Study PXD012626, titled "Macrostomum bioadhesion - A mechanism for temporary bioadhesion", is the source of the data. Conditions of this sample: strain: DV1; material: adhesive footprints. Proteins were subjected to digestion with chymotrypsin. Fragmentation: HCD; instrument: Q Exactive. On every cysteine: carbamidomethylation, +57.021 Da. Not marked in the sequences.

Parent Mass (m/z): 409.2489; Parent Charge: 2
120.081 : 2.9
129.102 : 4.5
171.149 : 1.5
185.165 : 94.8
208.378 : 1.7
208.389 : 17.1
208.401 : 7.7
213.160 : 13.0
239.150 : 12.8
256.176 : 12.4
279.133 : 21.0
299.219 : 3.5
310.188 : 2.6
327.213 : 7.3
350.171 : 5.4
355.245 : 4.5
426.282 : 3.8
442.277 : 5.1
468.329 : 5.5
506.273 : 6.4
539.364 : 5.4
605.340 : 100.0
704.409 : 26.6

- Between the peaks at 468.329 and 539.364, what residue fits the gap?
  The separation is 71.035, consistent with alanine (A) at residue mass 71.037.

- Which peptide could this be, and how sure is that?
  #1 LVVRAPY (99%)

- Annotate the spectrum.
  * 185.165 = a2
* 213.160 = b2
* 256.176 = int VR
* 279.133 = y2
* 327.213 = int VRA
* 350.171 = y3
* 355.245 = int VVR
* 426.282 = int VVRA
* 468.329 = b4
* 506.273 = y4
* 539.364 = b5
* 605.340 = y5
* 704.409 = y6

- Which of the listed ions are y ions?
  y2, y3, y4, y5 and y6.